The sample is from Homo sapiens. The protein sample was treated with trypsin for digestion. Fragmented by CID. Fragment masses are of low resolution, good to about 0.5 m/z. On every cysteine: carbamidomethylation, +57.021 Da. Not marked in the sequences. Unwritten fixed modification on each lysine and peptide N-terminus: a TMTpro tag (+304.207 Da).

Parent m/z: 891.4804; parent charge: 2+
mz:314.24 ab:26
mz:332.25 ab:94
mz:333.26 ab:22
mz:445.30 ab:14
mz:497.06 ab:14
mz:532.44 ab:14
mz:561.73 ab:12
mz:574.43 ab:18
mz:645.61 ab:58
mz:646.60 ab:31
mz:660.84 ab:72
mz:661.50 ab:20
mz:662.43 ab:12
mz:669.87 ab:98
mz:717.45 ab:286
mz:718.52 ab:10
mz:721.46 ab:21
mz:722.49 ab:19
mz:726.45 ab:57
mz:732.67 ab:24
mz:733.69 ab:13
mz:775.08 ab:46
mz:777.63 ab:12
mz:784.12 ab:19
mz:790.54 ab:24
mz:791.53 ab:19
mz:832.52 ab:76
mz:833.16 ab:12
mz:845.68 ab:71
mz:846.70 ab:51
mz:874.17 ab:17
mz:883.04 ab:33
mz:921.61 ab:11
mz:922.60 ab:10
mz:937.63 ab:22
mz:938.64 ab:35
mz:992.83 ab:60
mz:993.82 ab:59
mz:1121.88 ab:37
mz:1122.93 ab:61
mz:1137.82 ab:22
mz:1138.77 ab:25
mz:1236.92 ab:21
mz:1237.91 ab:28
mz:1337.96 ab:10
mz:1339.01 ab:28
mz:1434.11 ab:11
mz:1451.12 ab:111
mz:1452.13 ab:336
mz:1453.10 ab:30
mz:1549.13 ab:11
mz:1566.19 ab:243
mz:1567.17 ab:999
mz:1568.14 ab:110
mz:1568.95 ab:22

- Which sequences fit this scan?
  NLLSLFEDTLDPT
Reliability: secure
Other contenders: n/a

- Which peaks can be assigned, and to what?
  1566.19 → b11
1451.12 → b10
332.25 → y3
845.68 → b5
992.83 → b6
645.61 → b3
1121.88 → b7
646.60 → b3 isotope
314.24 → y3-H2O
732.67 → b4
790.54 → y7
1137.82 → y10
937.63 → y8
1236.92 → b8
661.50 → y6
733.69 → b4 isotope
1337.96 → b9

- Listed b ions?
  b3, b4, b5, b6, b7, b8, b9, b10 and b11.

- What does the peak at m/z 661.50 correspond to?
  The ion y6 accounts for m/z 661.50: the last 6 residues (DTLDPT), charge 1+.

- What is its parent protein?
  Membrane-associated tyrosine- and threonine-specific cdc2-inhibitory kinase (PKMYT1, Q99640), residues 487 to 499.

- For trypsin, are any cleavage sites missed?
  There are none.